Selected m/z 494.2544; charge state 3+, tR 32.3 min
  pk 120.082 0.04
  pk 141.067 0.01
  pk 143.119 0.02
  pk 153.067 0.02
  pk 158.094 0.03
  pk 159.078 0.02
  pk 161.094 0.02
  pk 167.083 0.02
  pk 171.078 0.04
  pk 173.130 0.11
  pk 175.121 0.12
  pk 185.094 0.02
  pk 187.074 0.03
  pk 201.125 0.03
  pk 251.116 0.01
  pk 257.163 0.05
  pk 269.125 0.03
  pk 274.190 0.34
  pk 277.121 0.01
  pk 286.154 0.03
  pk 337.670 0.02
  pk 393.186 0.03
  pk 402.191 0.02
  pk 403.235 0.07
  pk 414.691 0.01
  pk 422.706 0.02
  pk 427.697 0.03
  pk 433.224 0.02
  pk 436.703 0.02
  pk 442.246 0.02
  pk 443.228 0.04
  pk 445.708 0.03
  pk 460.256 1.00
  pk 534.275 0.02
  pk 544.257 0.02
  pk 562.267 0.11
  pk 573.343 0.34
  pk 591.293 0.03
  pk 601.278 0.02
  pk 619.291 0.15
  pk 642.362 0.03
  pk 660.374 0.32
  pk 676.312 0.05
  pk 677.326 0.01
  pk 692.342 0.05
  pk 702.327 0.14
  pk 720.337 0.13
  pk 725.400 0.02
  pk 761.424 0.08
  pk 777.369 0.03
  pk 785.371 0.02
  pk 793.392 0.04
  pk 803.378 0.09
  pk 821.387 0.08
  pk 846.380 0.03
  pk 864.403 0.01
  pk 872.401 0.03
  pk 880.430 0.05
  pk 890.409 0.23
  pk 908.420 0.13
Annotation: imm(F) 120.082; internal-GT-H2O 141.067; y1-NH3 158.094; internal-GT 159.078; internal-SL-CO 173.130; y1 175.121; internal-EG 187.074; internal-SL 201.125; y2-NH3 257.163; b2-NH3 269.125; y2 274.190; internal-FE 277.121; b2 286.154; b7-H2O^2 402.191; y3 403.235; b3 433.224; y4-H2O 442.246; y4-NH3 443.228; b8-H2O^2 445.708; y4 460.256; a4 534.275; b4-H2O 544.257; b4 562.267; y5 573.343; a5 591.293; b5-H2O 601.278; b5 619.291; y6-H2O 642.362; y6 660.374; a6 692.342; b6-H2O 702.327; b6 720.337; y7 761.424; a7 793.392; b7-H2O 803.378; b7 821.387; a8 880.430; b8-H2O 890.409; b8 908.420
Top candidate: Q[+0.9840]RFEGTTSLGEVR
Confidence: 99%
Not ruled out: nothing close
Elemental formula: C62H101N19O23; Calculated monoisotopic mass: 1479.7318 Da; Precursor mass error: +6.5 ppm; Explained intensity: 90%; Cleavages seen: 11 of 12; Protein match: Vacuolar protein sorting-associated protein 26B (VPS26B, Q4G0F5); Protein positions: 312-324; Taxon: Homo sapiens; Measured neutral mass: 1479.741 Da

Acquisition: The sample is from Homo sapiens. MS/MS fragmentation: HCD.